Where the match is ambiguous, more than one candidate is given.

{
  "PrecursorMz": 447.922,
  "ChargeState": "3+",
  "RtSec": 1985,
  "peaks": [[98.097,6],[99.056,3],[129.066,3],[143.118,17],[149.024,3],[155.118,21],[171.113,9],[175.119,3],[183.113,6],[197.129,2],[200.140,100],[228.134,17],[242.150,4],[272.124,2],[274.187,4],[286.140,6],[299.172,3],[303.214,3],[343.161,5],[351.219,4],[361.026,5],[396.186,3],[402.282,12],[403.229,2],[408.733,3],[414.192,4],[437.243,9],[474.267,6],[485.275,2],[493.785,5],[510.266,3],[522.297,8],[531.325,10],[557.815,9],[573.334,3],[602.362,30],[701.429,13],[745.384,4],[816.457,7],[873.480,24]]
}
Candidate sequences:
1) [+57.0215]-GLAGLGDVAEVRK, 70%
Precursor neutral mass: 1340.744 Da
Peak identities: internal AG (129.066), internal GL-CO (143.118), internal GL (171.113), a2 (200.140), b2 (228.134), internal LAG (242.150), internal GDV (272.124), internal LGD (286.140), b3 (299.172), y2 (303.214), internal GLGD (343.161), y6 2+ (351.219), y3 (402.282), y7 2+ (408.733), y8 2+ (437.243), y9-NH3 2+ (485.275), y9 2+ (493.785), y10 2+ (522.297), y4 (531.325), y11 2+ (557.815), y5 (602.362), y6 (701.429), y7 (816.457), y8 (873.480)

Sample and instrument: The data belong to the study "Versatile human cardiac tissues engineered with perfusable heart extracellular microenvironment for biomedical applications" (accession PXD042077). The sample comes from Sus scrofa domesticus. Decellularized porcine heart extracellular matrix (HEM) hydrogel, used as a scaffold for engineered human cardiac tissues, was profiled by bottom-up proteomics. The design tests reproducibility across production batches from one donor (A#1–A#3) and across different donor hearts (A, B, C). Sample details: material: decellularized heart extracellular matrix hydrogel. The peptides come from proteins digested with trypsin. Tandem mass spectra were obtained on Q Exactive HF by means of HCD fragmentation.